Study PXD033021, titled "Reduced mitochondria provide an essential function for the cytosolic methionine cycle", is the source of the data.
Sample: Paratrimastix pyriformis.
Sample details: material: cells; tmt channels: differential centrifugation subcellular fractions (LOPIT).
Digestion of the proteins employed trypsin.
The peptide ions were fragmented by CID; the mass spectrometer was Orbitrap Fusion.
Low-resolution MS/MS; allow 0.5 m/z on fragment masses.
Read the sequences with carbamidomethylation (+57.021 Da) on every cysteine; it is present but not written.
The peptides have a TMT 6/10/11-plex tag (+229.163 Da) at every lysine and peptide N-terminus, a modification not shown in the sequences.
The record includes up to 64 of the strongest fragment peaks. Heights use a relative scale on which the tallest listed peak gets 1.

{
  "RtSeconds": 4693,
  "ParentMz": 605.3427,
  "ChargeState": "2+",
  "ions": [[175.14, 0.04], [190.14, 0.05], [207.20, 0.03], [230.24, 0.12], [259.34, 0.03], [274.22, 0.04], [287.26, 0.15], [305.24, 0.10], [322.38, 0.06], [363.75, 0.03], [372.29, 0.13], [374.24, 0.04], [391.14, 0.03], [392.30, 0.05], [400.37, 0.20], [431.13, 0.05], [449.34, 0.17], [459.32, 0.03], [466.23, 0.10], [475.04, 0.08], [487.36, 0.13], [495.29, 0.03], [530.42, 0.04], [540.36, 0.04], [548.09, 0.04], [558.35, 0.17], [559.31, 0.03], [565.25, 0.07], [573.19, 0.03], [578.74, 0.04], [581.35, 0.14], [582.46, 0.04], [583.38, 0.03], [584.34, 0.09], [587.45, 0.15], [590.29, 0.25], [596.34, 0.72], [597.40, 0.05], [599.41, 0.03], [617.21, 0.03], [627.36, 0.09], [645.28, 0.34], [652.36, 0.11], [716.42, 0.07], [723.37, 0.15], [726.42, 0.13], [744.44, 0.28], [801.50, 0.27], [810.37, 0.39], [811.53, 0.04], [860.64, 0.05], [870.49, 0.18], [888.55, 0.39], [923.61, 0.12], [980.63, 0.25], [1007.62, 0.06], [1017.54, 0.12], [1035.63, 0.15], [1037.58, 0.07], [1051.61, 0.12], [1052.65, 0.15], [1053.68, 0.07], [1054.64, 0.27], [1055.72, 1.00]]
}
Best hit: GLSASVGSFR
Confidence: 0.99
Chemical formula: C50[13C]4H89N14[15N]O16; Theoretical neutral mass: 1208.6716 Da; Error: -0.6 ppm; Explained intensity: 59%; Cleavages seen: 9 of 9; Source protein: Ribosome biogenesis regulatory protein (PAPYR_9648, A0ABQ8U7W7); Position in protein: 150-159; Taxon: Paratrimastix pyriformis; Order taken from the database: none
Labelled peaks: 175.14 = y1, 259.34 = a1, 287.26 = b1, 305.24 = y2-NH3, 372.29 = a2, 392.30 = y3-NH3, 400.37 = b2, 449.34 = y4-NH3, 459.32 = a3, 466.23 = y4, 487.36 = b3, 530.42 = a4, 540.36 = b4-H2O, 558.35 = b4, 559.31 = b4+i, 565.25 = y5, 596.34 = p-H2O²⁺, 627.36 = b5-H2O, 645.28 = b5, 652.36 = y6, 723.37 = y7, 726.42 = b6-H2O, 744.44 = b6, 801.50 = b7, 810.37 = y8, 811.53 = y8+i, 870.49 = b8-H2O, 888.55 = b8, 923.61 = y9, 1007.62 = a9, 1017.54 = b9-H2O, 1035.63 = b9